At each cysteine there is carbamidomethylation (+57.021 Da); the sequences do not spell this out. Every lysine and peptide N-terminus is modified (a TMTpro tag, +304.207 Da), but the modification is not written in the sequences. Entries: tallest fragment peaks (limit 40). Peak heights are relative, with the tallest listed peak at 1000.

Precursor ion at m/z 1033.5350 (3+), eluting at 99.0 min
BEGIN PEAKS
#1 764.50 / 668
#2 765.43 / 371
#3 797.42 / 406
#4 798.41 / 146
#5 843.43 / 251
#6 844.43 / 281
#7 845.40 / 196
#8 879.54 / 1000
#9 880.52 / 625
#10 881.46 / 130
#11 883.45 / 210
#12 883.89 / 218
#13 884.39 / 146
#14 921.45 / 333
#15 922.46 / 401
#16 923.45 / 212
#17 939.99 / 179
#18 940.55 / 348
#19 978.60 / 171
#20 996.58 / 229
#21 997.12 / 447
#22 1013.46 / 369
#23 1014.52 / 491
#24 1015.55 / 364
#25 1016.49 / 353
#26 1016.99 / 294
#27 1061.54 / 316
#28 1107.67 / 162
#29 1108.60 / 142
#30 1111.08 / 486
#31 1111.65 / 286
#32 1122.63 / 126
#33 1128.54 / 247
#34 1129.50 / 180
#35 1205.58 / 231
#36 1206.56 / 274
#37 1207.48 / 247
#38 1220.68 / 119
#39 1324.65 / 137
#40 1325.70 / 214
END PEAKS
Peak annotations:
764.50  y4
879.54  y5 +D
978.60  y6 +V
1107.67  y7 +E
1220.68  y8 +I
797.42  b4
1122.63  b7 +PEV
883.89  b13^2
939.99  b14^2 +I
996.58  b15^2 +I
1324.65  b21^2
765.43  y4 13C
798.41  b4 13C
880.52  y5 13C
1108.60  y7 13C
Plausible peptides:
1. DN(deam)YVPEVSALDQEIIEVDPDTK	0.85
PTMs: deamidation on N2
Molecular formula: C124[13C]14H218N26[15N]4O49
Calculated mass: 3097.5840 Da
Bond coverage: 9 of 21
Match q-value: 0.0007
Source protein: Small ribosomal subunit protein eS17 (RPS17, P08708)
Taxon: Homo sapiens
Measured neutral mass: 3097.583 Da
Stretches of unproven order: D1-V4, P5-V7, S8-E13, P19-T21

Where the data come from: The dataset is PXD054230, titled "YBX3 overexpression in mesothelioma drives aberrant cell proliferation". Source species: Homo sapiens. Conditions of this sample: material: cultured cells; mixed conditions: mesothelioma patient-derived cell lines 7T, 8T, 13T and healthy primary control cells. The protein sample was treated with trypsin for digestion. Instrument: Orbitrap Fusion Lumos (fragmentation by CID). Low-resolution MS/MS; allow 0.5 m/z on fragment masses.